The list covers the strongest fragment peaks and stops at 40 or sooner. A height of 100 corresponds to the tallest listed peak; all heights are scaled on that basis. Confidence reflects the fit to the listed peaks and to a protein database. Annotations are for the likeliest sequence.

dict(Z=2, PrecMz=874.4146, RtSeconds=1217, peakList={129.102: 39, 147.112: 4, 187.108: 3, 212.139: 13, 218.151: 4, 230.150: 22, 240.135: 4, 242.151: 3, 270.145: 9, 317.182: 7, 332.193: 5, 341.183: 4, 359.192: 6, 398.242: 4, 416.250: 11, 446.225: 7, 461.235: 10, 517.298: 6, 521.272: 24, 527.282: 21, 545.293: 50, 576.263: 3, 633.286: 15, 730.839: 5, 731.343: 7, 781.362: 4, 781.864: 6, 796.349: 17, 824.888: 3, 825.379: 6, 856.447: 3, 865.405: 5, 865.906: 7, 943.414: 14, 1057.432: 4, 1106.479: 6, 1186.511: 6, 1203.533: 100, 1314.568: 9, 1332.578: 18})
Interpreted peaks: 147.11 y1 +K | 218.15 y2 +A | 332.19 y3 +N | 461.24 y4 +E | 576.26 y5 +D | 633.29 y6 +G | 796.35 y7 +Y | 943.41 y8 +F | 1106.48 y9 +Y | 1203.53 y10 +P | 1332.58 y11 +E | 730.84 y12++ +K | 781.36 y13++ +T | 187.11 b2 +VS | 416.25 b4 +TK | 545.29 b5 +E | 129.10 y1-H2O | 1186.51 y10-NH3 | 1314.57 y11-H2O | 270.15 b3-H2O | 398.24 b4-H2O | 527.28 b5-H2O | 517.30 a5 | 865.41 p-H2O++ | 865.91 p-NH3++ | 212.14 int TK-H2O | 230.15 int TK | 317.18 int STK | 341.18 int TKE-H2O | 359.19 int TKE | 446.23 int STKE | 731.34 y12++ iso1 | 781.86 y13++ iso1
Possible identities:
- VSTKEPYFYGDENAK (99%)
Modifications: none
Formula: C79H114N18O27
Mass error: +2.6 ppm
Protein match: Carbamoyl phosphate synthase small chain (carA, F0RF20)
Observed mass: 1746.815 Da
Residues the ladder does not order: V1-S2

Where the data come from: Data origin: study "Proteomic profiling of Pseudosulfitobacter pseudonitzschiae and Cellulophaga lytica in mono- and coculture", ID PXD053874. The study covers Cellulophaga lytica and Pseudosulfitobacter pseudonitzschiae. Sample details: material: cells from agar colonies; medium: RMAR agar (1.2% agar). Protease: trypsin. Setup: Orbitrap Exploris 480, HCD.